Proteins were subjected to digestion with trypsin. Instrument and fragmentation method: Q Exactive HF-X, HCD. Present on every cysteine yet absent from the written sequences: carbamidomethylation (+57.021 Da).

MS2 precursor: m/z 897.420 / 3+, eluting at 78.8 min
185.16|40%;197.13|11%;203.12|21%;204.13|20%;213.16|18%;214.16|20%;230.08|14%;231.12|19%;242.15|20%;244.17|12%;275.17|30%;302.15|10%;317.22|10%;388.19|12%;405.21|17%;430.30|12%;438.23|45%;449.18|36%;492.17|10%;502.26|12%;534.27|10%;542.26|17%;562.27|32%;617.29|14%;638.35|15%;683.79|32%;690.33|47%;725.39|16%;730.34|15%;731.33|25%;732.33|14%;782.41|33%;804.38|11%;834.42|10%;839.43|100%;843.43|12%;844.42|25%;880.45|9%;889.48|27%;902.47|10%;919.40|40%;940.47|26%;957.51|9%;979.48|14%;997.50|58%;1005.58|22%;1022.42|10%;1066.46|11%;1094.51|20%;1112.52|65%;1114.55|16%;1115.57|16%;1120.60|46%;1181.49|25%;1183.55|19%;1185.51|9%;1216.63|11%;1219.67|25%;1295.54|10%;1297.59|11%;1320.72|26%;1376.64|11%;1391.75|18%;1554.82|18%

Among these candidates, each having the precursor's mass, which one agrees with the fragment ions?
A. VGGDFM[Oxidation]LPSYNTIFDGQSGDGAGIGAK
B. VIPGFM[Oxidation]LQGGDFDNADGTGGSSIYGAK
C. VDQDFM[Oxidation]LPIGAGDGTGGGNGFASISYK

B.

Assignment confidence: 0.99
Annotated peaks: 185.16 is a2; 213.16 is b2; 230.08 is int(GGD); 275.17 is y3; 302.15 is int(PGF); 405.21 is int(IYGA); 438.23 is y4; 449.18 is int(PGFM[Oxidation]); 492.17 is int(DFDN); 562.27 is int(PGFM[Oxidation]L); 638.35 is y6; 690.33 is int(PGFM[Oxidation]LQ); 725.39 is y7; 782.41 is y8; 839.43 is y9; 902.47 is b8; 940.47 is y10; 979.48 is y11-18; 997.50 is y11; 1094.51 is y12-18; 1112.52 is y12; 1183.55 is y13; 1297.59 is y14